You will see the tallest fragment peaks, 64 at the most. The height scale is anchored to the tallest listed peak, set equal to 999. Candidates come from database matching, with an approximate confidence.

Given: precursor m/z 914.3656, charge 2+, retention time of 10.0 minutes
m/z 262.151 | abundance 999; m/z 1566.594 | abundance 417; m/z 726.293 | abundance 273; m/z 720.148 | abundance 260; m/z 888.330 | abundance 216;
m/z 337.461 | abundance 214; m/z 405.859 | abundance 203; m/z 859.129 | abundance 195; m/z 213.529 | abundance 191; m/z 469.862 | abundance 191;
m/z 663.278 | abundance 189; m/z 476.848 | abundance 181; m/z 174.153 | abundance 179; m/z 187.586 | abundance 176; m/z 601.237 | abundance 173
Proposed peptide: VYDQGRDDEEDEDSR
Match probability: 0.60
Runners-up: anything else, 0.40
Ions assigned: 262.151 y2+, 726.293 b12++, 1566.594 b13+

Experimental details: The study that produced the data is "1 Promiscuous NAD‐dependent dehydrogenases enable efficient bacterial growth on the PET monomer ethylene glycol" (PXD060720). This one is from Paracoccus denitrificans SD1. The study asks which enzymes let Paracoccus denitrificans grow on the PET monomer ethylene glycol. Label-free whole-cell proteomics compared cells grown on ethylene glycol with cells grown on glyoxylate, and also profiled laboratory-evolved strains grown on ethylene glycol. Sample conditions: material: cells. Protein cleavage by trypsin. MS/MS on Orbitrap Exploris 480, fragmentation by HCD.